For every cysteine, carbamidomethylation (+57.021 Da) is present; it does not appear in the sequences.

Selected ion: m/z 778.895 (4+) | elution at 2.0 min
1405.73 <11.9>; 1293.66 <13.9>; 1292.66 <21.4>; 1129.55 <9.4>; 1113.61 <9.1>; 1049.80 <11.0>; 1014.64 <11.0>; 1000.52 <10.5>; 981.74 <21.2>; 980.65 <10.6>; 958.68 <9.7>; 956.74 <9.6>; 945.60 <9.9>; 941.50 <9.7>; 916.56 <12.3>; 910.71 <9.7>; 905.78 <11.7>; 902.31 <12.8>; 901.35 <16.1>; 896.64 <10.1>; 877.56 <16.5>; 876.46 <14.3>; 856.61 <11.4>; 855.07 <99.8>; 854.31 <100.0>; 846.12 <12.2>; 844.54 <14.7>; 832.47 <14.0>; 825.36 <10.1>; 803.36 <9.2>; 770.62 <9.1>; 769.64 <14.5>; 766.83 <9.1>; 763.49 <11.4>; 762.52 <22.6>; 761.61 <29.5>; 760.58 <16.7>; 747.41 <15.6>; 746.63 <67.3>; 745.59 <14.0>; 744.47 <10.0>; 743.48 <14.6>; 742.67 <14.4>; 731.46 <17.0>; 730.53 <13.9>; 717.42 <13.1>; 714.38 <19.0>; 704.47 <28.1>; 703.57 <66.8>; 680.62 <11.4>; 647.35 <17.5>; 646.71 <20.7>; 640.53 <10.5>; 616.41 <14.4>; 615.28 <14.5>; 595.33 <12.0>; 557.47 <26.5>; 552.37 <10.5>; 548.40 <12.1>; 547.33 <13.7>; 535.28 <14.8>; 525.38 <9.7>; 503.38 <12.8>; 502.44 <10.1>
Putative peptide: GVQAM(ox)LDAVIDYLPSPVDVPAIN(deam)GILDDGK
Probability: 0.90
Monoisotopic mass: 3111.5686 Da; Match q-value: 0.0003; Residues whose order the peaks leave open: G1-M5, L6-D7, A8-I10, P14-V19, P20-A21, G24-I25, L26-K30
Fragment assignments:
1405.73 <11.9> b_13; 1293.66 <13.9> b_12 M+1; 1292.66 <21.4> b_12; 1129.55 <9.4> b_11; 1113.61 <9.1> y_11; 1049.80 <11.0> ?; 1014.64 <11.0> b_10; 1000.52 <10.5> b_19++; 981.74 <21.2> ?; 980.65 <10.6> ?; 958.68 <9.7> ?; 956.74 <9.6> ?; 945.60 <9.9> y_9; 941.50 <9.7> ?; 916.56 <12.3> ?; 910.71 <9.7> ?; 905.78 <11.7> ?; 902.31 <12.8> ?; 901.35 <16.1> ?; 896.64 <10.1> ?; 877.56 <16.5> ?; 876.46 <14.3> ?; 856.61 <11.4> ?; 855.07 <99.8> ?; 854.31 <100.0> y_17++; 846.12 <12.2> ?; 844.54 <14.7> ?; 832.47 <14.0> y_8; 825.36 <10.1> ?; 803.36 <9.2> ?; 770.62 <9.1> ?; 769.64 <14.5> ?; 766.83 <9.1> ?; 763.49 <11.4> ?; 762.52 <22.6> ?; 761.61 <29.5> ?; 760.58 <16.7> ?; 747.41 <15.6> ?; 746.63 <67.3> ?; 745.59 <14.0> ?; 744.47 <10.0> ?; 743.48 <14.6> ?; 742.67 <14.4> ?; 731.46 <17.0> b_7; 730.53 <13.9> ?; 717.42 <13.1> y_7; 714.38 <19.0> ?; 704.47 <28.1> ?; 703.57 <66.8> b_13++; 680.62 <11.4> ?; 647.35 <17.5> ?; 646.71 <20.7> ?; 640.53 <10.5> ?; 616.41 <14.4> ?; 615.28 <14.5> ?; 595.33 <12.0> ?; 557.47 <26.5> ?; 552.37 <10.5> ?; 548.40 <12.1> ?; 547.33 <13.7> y_5; 535.28 <14.8> ?; 525.38 <9.7> ?; 503.38 <12.8> b_5; 502.44 <10.1> ?

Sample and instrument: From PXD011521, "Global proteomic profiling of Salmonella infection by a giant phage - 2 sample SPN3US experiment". Peptides were produced with trypsin as the protease. For these measurements the instrument was LTQ Orbitrap Velos. MS2 resolution: low (0.5 m/z tolerance).